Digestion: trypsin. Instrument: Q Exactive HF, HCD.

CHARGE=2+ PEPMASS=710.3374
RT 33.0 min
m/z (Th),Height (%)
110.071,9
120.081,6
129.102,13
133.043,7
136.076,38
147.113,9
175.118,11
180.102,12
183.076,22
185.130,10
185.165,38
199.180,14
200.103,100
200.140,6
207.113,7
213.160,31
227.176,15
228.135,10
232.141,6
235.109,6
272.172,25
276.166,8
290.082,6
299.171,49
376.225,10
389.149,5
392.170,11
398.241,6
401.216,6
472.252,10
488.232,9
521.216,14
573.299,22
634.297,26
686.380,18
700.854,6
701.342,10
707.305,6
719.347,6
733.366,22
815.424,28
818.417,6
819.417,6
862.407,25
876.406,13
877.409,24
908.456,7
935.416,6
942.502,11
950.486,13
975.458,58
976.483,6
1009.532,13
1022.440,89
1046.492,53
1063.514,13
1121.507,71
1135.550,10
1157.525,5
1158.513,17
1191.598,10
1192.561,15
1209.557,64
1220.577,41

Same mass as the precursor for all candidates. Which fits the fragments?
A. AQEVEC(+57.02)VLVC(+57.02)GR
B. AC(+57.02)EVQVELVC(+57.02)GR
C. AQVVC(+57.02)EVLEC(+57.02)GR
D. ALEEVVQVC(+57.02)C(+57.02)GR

Candidate C, AQVVC(+57.02)EVLEC(+57.02)GR. Matches (b and y ions) = 5 for A, 4 for B, 13 for C and 4 for D.

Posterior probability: 0.99
Matched peaks:
- 133.043: Imm-C(cam)
- 175.118: y1
- 183.076: b2-NH3
- 185.165: int(VL-CO)
- 200.103: b2
- 200.140: int(QV-CO)
- 213.160: int(VL)
- 228.135: int(QV)
- 232.141: y2
- 290.082: int(C(+57.02)E)
- 299.171: b3
- 389.149: int(VC(+57.02)E)
- 392.170: y3
- 398.241: b4
- 521.216: y4
- 634.297: y5
- 701.342: prec-H2O++
- 733.366: y6
- 862.407: y7
- 1022.440: y8
- 1121.507: y9
- 1220.577: y10